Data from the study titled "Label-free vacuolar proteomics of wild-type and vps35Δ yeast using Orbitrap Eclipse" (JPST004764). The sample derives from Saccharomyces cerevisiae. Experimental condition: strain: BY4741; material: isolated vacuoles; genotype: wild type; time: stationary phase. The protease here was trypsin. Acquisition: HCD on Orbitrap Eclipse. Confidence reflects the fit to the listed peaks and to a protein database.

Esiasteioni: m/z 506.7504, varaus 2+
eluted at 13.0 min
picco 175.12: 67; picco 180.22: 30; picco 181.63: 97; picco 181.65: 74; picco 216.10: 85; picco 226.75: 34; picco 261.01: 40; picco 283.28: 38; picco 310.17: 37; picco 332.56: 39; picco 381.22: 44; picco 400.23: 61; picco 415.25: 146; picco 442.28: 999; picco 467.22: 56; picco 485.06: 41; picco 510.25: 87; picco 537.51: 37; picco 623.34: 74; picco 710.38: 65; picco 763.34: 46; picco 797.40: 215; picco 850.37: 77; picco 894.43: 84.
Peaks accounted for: 216.10 is b2; 310.17 is y2; 381.22 is y3; 510.25 is y4; 623.34 is y5; 710.38 is y6; 797.40 is y7; 894.43 is y8-NH3
Best candidate: TNSSLEAYK [secure]
Chemical formula: C43H69N11O17
Precursor mass error: -1.0 ppm
Explained intensity: 27%
Source protein: Protein BMH2 (BMH2, P34730)
Position in protein: 147-155
Organism: Saccharomyces cerevisiae
Observed mass: 1011.486 Da
Termini: one end was not made by the enzyme